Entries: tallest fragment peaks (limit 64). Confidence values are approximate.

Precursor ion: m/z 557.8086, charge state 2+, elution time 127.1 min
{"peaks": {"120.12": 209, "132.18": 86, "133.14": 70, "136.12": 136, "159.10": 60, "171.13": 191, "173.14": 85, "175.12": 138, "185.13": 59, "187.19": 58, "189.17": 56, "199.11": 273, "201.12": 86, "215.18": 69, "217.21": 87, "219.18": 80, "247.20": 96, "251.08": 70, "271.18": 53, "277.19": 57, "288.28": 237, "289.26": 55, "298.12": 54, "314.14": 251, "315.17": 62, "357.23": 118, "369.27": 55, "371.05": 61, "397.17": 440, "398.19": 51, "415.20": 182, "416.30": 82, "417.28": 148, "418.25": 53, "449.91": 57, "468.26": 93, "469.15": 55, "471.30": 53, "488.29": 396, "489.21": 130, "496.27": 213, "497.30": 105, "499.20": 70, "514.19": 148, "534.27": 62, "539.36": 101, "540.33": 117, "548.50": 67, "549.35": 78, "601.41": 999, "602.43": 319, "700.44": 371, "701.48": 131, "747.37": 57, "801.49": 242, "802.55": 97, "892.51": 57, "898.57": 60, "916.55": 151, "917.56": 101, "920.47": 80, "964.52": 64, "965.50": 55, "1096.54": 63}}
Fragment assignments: 175.12 -> y1+; 288.28 -> y2+; 417.28 -> y3+; 488.29 -> y4+; 601.41 -> y5+; 700.44 -> y6+; 801.49 -> y7+; 916.55 -> y8+; 199.11 -> b2+; 314.14 -> b3+; 415.20 -> b4+; 514.19 -> b5+; 271.18 -> y2-NH3+; 471.30 -> y4-NH3+; 898.57 -> y8-H2O+; 397.17 -> b4-H2O+; 496.27 -> b5-H2O+; 171.13 -> a2+; 418.25 -> y3+ isotope; 489.21 -> y4+ isotope; 602.43 -> y5+ isotope; 701.48 -> y6+ isotope; 802.55 -> y7+ isotope; 917.56 -> y8+ isotope
Potential peptides:
- (+27.99)-GIDTVLAELR, probability 90%
Modifications: formylation on the N-terminus
Chemical formula: C48H83N13O17
Calculated mass: 1113.6030 Da
Precursor error: -0.3 ppm
Explained intensity: 64%
Backbone bonds with an ion: 8 of 9
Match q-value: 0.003
Neutral mass: 1113.603 Da

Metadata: The digest was prepared with trypsin. Measured on Orbitrap Fusion (HCD). Fragments were measured at unit resolution, so match them within 0.5 m/z.